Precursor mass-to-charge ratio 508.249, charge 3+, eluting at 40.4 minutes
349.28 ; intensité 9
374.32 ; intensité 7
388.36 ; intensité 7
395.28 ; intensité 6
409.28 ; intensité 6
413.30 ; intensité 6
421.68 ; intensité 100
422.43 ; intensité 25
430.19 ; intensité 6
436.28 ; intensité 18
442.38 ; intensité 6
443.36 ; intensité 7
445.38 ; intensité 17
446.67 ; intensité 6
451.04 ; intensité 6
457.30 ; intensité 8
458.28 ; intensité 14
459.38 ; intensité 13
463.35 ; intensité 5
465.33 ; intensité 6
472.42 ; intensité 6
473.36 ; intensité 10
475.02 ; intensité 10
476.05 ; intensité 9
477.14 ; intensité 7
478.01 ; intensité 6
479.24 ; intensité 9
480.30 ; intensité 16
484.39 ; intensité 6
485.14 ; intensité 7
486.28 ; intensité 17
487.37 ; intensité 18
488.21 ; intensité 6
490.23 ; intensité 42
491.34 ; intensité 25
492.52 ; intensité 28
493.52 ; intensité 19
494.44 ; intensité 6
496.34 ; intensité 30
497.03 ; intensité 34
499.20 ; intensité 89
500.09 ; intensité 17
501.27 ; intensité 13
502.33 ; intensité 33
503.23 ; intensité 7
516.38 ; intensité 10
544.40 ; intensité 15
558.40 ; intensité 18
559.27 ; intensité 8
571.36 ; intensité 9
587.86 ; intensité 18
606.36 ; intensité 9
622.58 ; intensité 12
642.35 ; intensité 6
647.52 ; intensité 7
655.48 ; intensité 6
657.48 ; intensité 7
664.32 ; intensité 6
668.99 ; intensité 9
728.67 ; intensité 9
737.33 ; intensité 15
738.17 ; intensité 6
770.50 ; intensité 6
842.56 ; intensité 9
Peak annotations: y3 349.28, b4 430.19, y4 436.28, precursor-H2O+++ 502.33, b11++ 544.40, b12++ 587.86, y6 606.36, y13++ 647.52
Peptide matches:
1) NDSLESTGLGLSSSR	0.90
Monoisotopic mass: 1521.7271 Da
Backbone bonds with an ion: 5 of 14
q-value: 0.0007
Protein: Syndetin (Vps50, Q8CI71)
Position in protein: 657-671
Taxon: Mus musculus
Residues whose order the peaks leave open: N1-D2, S3-L4, E5-L9, G10-L11, S13-R15

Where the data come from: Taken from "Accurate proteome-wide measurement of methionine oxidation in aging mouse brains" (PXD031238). The sample was obtained from Mus musculus. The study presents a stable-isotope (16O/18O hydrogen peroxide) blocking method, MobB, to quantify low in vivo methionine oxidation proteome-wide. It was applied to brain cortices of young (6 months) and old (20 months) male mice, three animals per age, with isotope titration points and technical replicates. Experimental condition: strain: C57BL/6; material: brain cortex. enzyme=trypsin. Fragment spectra were generated by CID and measured on Orbitrap Fusion Lumos. Fragment tolerance: 0.5 m/z.